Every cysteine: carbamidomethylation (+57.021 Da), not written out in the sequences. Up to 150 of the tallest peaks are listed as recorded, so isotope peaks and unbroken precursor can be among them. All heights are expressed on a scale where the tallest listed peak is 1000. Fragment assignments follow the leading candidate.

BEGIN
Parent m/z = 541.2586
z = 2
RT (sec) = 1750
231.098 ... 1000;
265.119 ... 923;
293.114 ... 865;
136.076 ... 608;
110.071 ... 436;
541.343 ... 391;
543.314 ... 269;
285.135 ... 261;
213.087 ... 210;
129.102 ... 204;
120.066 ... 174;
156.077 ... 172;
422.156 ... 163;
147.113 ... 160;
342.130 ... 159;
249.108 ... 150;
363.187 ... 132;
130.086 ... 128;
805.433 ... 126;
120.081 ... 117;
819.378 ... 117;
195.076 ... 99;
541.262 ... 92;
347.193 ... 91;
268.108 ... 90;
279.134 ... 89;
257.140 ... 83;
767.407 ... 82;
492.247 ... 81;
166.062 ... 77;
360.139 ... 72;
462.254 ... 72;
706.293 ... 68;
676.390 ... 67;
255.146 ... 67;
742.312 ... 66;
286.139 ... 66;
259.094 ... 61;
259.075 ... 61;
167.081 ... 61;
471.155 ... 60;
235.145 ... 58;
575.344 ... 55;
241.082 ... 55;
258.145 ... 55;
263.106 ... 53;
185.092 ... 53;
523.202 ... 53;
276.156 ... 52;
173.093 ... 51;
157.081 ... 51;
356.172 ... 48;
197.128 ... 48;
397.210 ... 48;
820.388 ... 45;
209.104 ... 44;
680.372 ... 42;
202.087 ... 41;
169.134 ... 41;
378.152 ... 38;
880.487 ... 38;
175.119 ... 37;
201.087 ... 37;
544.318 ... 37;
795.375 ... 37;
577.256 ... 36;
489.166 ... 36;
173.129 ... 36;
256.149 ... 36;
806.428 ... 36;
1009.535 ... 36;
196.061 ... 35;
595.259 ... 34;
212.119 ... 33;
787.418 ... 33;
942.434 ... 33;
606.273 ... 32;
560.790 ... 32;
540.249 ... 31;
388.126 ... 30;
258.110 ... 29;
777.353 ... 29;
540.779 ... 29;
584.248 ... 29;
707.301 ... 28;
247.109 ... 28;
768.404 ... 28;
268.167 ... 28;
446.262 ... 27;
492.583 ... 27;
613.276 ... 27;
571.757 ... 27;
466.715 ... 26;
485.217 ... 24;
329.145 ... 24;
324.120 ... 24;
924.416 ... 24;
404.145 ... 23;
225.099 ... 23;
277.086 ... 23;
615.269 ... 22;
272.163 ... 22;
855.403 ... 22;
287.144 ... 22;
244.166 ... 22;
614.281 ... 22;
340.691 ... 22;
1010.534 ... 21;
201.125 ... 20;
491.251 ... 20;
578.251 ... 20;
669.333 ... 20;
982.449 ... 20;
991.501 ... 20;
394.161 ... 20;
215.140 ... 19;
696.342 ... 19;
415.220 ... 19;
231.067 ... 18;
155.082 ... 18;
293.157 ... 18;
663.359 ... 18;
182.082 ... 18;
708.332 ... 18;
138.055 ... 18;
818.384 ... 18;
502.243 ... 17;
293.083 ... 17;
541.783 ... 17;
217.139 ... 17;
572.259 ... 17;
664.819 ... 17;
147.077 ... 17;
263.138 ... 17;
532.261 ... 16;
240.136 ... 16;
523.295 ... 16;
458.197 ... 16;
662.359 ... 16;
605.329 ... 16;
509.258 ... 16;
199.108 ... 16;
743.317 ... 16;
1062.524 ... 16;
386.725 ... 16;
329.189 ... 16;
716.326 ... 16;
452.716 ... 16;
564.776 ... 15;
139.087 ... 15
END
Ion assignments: y1-H2O at 129.10 | y1-NH3 at 130.09 | y1 at 147.11 | b2-CH4SO at 213.09 | y2-H2O at 258.15 | b2-H2O at 259.08 | y2 at 276.16 | b2 at 277.09 | b3-CH4SO at 342.13 | y3 at 363.19 | y4 at 462.25 | b4-H2O at 489.17 | prec-CH4SO++ at 509.26 | prec++ at 541.26 | y5 at 575.34 | y6 at 676.39 | y7-H2O at 787.42 | y7 at 805.43
Plausible peptides: {"EM[Oxidation]ETLVSEK": "90%"}
Formula: C44H76N10O19S
Mass error: +1.6 ppm
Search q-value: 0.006
Taxon: Danio rerio
Precursor neutral mass: 1080.503 Da
Order not shown by the fragments: E1-M2

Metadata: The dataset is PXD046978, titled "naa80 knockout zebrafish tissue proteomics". The sample material stems from Danio rerio. Tissue lysis in NP-40 buffer, reduction/alkylation, protein aggregation capture on magnetic beads, trypsin/LysC digestion, C18 desalting; nanoLC 50 cm C18, 195 min gradient, Orbitrap Exploris 480 DDA Top15 HCD. Recorded for this sample: material: gut; genotype: wild type. Proteolysis: trypsin. Note that the data were acquired on Orbitrap Exploris 480 with HCD fragmentation.